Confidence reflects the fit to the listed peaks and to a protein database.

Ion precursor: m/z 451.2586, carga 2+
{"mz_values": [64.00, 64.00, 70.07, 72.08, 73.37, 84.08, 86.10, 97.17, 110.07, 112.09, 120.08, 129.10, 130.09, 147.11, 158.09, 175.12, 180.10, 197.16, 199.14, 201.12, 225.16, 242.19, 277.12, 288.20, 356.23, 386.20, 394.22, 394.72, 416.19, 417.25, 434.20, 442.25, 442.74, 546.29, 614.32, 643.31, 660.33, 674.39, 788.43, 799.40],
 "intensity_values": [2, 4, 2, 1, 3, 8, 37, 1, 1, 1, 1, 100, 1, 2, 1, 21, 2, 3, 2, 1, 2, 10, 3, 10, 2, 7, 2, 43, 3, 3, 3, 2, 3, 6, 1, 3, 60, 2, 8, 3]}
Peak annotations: y(1)+ +R 175.12 | y(2)+ +L 288.20 | y(3)+ +E 417.25 | y(4)+ +E 546.29 | y(5)+ +N 660.33 | y(6)+ +K 788.43 | y(6)++ 394.72 | b(2)+ +IK 242.19 | b(3)+ +N 356.23 | b(5)+ +EE 614.32 | y(1)-NH3+ 158.09 | y(5)-NH3+ 643.31 | y(6)-NH3++ 386.20 | b(2)-NH3+ 225.16 | precursor-H2O++ 442.25 | precursor-NH3++ 442.74 | immonium K-NH3 84.08 | immonium L/I 86.10 | immonium R-NH3 112.09
Assignment: IKNEELR (very strong, 99%)
Modifications: none
Mass error: -0.3 ppm
Share of listed intensity explained: 62%
Backbone bonds with an ion: 6 of 6
Neutral mass: 900.503 Da
Residues the ladder does not order: none

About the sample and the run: The biological material was derived from Drosophila melanogaster. The sample: strain: S2R+; material: cells; genotype: control knockdown (lacZ dsRNA). Proteolysis was carried out with trypsin. Instrument: Q Exactive Plus, HCD.